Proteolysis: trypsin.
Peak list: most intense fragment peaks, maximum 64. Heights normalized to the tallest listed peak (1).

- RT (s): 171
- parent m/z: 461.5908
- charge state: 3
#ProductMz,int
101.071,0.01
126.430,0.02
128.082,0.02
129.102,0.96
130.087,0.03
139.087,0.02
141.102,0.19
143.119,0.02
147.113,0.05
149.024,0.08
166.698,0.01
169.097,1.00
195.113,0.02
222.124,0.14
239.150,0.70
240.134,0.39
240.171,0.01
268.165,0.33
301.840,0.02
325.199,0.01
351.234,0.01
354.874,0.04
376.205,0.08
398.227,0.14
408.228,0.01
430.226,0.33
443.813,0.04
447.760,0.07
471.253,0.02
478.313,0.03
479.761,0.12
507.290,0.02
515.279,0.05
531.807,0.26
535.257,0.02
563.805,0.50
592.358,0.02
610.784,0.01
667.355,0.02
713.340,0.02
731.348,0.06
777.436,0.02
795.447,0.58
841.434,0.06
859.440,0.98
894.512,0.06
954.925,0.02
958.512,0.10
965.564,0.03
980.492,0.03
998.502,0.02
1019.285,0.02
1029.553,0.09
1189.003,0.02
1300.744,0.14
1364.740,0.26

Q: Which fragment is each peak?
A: [(147.11, "y1+ +K"), (535.26, "y5+"), (859.44, "y8+ +PAR"), (430.23, "y8++"), (958.51, "y9+ +V"), (479.76, "y9++"), (1029.55, "y10+ +A"), (515.28, "y10++"), (563.81, "y11++ +P"), (376.21, "y11+++"), (129.10, "y1-H2O+"), (130.09, "y1-NH3+"), (471.25, "y5-CH4SO+"), (795.45, "y8-CH4SO+"), (841.43, "y8-H2O+"), (398.23, "y8-CH4SO++"), (894.51, "y9-CH4SO+"), (447.76, "y9-CH4SO++"), (531.81, "y11-CH4SO++"), (239.15, "b2-H2O+"), (240.13, "b2-NH3+"), (169.10, "b3-NH3++"), (408.23, "b4-NH3+"), (507.29, "b5-NH3+"), (101.07, "a1+"), (268.17, "PAV internal"), (325.20, "PAR internal"), (592.36, "PAVPAR internal")]

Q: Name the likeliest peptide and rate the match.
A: QKPAVPARPM[Oxidation]GSK (confident, 99%)